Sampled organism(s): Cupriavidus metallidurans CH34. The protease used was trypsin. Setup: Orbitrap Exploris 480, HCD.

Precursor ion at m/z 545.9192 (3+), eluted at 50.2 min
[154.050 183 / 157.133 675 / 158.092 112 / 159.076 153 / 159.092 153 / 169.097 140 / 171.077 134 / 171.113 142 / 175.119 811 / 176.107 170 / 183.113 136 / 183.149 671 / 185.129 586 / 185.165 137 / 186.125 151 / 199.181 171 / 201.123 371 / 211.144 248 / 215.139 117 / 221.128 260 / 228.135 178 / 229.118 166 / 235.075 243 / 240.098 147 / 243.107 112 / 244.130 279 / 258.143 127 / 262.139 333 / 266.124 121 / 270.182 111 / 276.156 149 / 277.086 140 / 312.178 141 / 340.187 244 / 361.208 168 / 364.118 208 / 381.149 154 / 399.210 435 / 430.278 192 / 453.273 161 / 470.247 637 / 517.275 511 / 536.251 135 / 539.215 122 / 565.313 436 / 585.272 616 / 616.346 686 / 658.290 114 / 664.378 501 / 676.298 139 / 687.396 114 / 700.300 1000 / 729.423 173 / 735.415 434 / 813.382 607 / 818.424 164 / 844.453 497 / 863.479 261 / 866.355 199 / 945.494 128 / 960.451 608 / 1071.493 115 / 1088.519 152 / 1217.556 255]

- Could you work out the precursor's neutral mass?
  With 1.00728 as the proton mass, (m/z − 1.00728) × 3 = 1634.736 Da.

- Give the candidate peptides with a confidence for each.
  1. IASM[Oxidation]EQFLDDASHR	secure

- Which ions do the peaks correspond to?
  175.119 (y1) | 312.178 (y2) | 399.210 (y3) | 470.247 (y4) | 585.272 (y5) | 700.300 (y6) | 813.382 (y7) | 960.451 (y8) | 1088.519 (y9) | 1217.556 (y10) | 185.129 (b2) | 676.298 (b6) | 158.092 (y1-17) | 1071.493 (y9-17) | 536.251 (y9-17^2) | 658.290 (b6-18) | 157.133 (a2) | 364.118 (SM[Oxidation]E internal)

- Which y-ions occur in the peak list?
  y1, y2, y3, y4, y5, y6, y7, y8, y9 and y10.